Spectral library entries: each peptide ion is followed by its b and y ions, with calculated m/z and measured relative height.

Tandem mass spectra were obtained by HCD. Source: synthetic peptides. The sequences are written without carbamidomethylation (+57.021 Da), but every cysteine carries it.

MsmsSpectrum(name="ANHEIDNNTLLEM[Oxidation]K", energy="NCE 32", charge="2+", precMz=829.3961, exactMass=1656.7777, mz_values=[147.1128, 186.0873, 294.1482, 323.1462, 423.1908, 452.1888, 454.6965, 505.2203, 536.2748, 565.2729, 618.3044, 649.3589, 680.2998, 736.8561, 750.4066, 794.3428, 864.4495, 908.3857, 978.4924, 1009.4333, 1093.5194, 1122.5175, 1206.6035, 1235.6014, 1335.6461, 1364.6440], intensity_values=[20, 2, 74, 80, 26, 100, 3, 14, 44, 34, 2, 13, 22, 27, 9, 13, 4, 15, 14, 24, 25, 24, 28, 15, 18, 12], ann=["y1", "b2", "y2", "b3", "y3", "b4", "b8^2", "b9^2", "y4", "b5", "b11^2", "y5", "b6", "y12^2", "y6", "b7", "y7", "b8", "y8", "b9", "y9", "b10", "y10", "b11", "y11", "b12"])

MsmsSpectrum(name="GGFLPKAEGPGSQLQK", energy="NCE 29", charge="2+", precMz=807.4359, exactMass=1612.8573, mz_values=[147.1128, 262.1186, 275.1714, 375.2027, 388.2554, 472.2554, 506.2665, 516.3140, 549.7825, 571.8118, 600.3504, 603.3461, 613.8118, 620.3383, 660.3675, 670.3539, 671.3875, 676.8802, 734.3832, 750.4145, 757.4203, 778.9252, 800.4301, 814.4418, 857.4516, 943.4843, 1011.5258, 1014.5214, 1098.5579, 1142.6165, 1226.6165, 1239.6692, 1339.7004, 1352.7533, 1467.7590], intensity_values=[7, 58, 10, 11, 9, 3, 1, 3, 1, 6, 1, 2, 2, 100, 2, 4, 10, 13, 2, 3, 12, 2, 13, 30, 6, 15, 2, 28, 4, 8, 7, 75, 8, 2, 3], ann=["y1", "b3", "y2", "b4", "y3", "b5", "b11^2", "y4", "b12^2", "y11^2", "b6", "y5", "b13^2", "y12^2", "y6", "b14^2", "b7", "y13^2", "b15^2", "y14^2", "y7", "y15^2", "b8", "y8", "b9", "y9", "b11", "y10", "b12", "y11", "b13", "y12", "b14", "y13", "b15"])

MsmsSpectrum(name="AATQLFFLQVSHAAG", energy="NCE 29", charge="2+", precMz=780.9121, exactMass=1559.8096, mz_values=[143.0815, 147.0764, 218.1135, 244.1292, 355.1725, 372.1878, 442.2045, 485.2718, 541.2729, 632.3402, 669.3315, 672.3589, 707.8775, 709.8750, 743.3961, 779.4086, 782.4155, 892.4927, 929.4839, 1020.5513, 1076.5524, 1119.6198, 1189.6365, 1317.6949, 1418.7427], intensity_values=[21, 2, 2, 16, 33, 30, 38, 34, 30, 17, 30, 6, 3, 3, 4, 9, 43, 7, 65, 4, 100, 4, 48, 5, 3], ann=["b2", "y2", "y3", "b3", "y4", "b4", "y5", "b5", "y6", "b6", "y7", "b12^2", "b13^2", "y13^2", "b14^2", "b7", "y8", "b8", "y9", "b9", "y10", "b10", "y11", "y12", "y13"])

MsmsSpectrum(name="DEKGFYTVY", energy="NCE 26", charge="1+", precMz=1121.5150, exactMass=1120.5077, mz_values=[245.0768, 281.1496, 373.1718, 382.1973, 430.1932, 545.2606, 577.2617, 692.3290, 740.3250, 841.3727, 877.4454, 940.4411, 1006.4880], intensity_values=[1, 1, 5, 1, 12, 2, 41, 2, 63, 37, 24, 100, 14], ann=["b2", "y2", "b3", "y3", "b4", "y4", "b5", "y5", "b6", "b7", "y7", "b8", "y8"])

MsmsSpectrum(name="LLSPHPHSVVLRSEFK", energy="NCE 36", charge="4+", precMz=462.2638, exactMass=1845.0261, mz_values=[147.1128, 227.1754, 294.1812, 401.2278, 433.5787, 439.7584, 479.2650, 510.2558, 532.8086, 601.3380, 649.8644, 666.3569, 779.4410, 810.4363, 878.5094, 977.5778, 1064.6099, 1201.6688, 1298.7216], intensity_values=[37, 22, 48, 9, 10, 4, 15, 5, 9, 65, 98, 13, 28, 3, 44, 44, 100, 17, 19], ann=["y1", "b2", "y2", "y10^3", "y11^3", "y7^2", "y12^3", "y4", "y9^2", "y10^2", "y11^2", "y5", "y6", "y14^2", "y7", "y8", "y9", "y10", "y11"])

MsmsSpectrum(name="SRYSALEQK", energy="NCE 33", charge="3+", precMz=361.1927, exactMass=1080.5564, mz_values=[147.1128, 244.1404, 275.1714, 404.2034, 404.2140, 407.2037, 494.2358, 517.2980, 565.2729, 588.3351], intensity_values=[100, 31, 19, 16, 16, 17, 43, 18, 53, 4], ann=["y1", "b2", "y2", "b7^2", "y3", "b3", "b4", "y4", "b5", "y5"])

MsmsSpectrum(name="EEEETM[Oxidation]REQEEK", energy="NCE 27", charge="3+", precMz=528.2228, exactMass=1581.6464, mz_values=[147.1128, 259.0925, 276.1554, 405.1980, 409.7038, 483.2215, 533.2566, 533.7453, 598.2666, 662.2991, 662.7879, 727.3092], intensity_values=[5, 14, 9, 3, 15, 28, 5, 100, 72, 3, 99, 10], ann=["y1", "b2", "y2", "y3", "y6^2", "y7^2", "y4", "y8^2", "y9^2", "y5", "y10^2", "y11^2"])

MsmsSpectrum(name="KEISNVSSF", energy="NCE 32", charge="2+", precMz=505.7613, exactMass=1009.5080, mz_values=[166.0863, 253.1183, 258.1448, 340.1503, 371.2289, 379.7058, 423.2218, 439.2187, 458.2609, 572.3038, 671.3723, 758.4043, 845.4363], intensity_values=[100, 78, 4, 7, 11, 3, 2, 2, 6, 33, 42, 27, 16], ann=["y1", "y2", "b2", "y3", "b3", "b7^2", "b8^2", "y4", "b4", "b5", "b6", "b7", "b8"])

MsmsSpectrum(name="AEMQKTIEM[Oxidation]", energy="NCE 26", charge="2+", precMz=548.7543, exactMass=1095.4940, mz_values=[166.0532, 201.0870, 295.0958, 332.1275, 383.1942, 408.1799, 448.7144, 460.1860, 466.2313, 509.2276, 513.2357, 588.2810, 637.3225, 689.3287, 765.3811, 802.4128, 896.4216, 931.4553, 1025.4642], intensity_values=[74, 81, 27, 8, 3, 5, 82, 8, 2, 7, 5, 6, 46, 8, 53, 15, 100, 35, 2], ann=["y1", "b2", "y2", "b3", "y6^2", "y3", "y7^2", "b4", "b8^2", "y4", "y8^2", "b5", "y5", "b6", "y6", "b7", "y7", "b8", "y8"])